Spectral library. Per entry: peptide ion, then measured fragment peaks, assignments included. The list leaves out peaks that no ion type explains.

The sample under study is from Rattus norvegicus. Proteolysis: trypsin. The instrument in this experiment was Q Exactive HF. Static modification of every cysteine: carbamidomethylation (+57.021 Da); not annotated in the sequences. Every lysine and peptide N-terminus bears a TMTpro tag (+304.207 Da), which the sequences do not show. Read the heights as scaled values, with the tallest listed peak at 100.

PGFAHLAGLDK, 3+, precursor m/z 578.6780
-----
110.071|100% [Imm-H]
120.081|9% [Imm-F]
181.108|2% [internal AH-28]
209.103|1% [internal AH]
223.155|3% [internal HL-28]
242.150|1% [internal LAG]
251.150|3% [internal HL]
305.214|10% [cleaved tag]
451.320|22% [y1]
459.289|6% [b2]
566.347|13% [y2]
649.399|7% [a4]
677.394|94% [b4]
679.432|5% [y3]
736.453|22% [y4]
786.458|17% [a5]
807.489|30% [y5]
814.453|44% [b5]
899.541|3% [a6]
920.573|8% [y6]
927.537|9% [b6]
998.575|5% [b7]
1055.596|5% [b8]
1057.633|2% [y7]
1283.709|2% [b10]
1734.021|1% [precursor]
-----
Estimated probability: 99%

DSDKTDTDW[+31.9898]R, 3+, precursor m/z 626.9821
-----
158.092|8% [y1-17]
175.119|18% [y1]
305.214|21% [cleaved tag]
376.162|28% [y2-17]
393.188|74% [y2]
420.241|11% [b1]
609.263|41% [y4]
622.300|13% [b3]
1155.656|8% [b5]
1257.640|14% [y7]
1270.678|16% [b6]
1459.698|18% [y9]
1486.752|26% [b8]
1878.932|100% [precursor]
-----
Estimated probability: 90%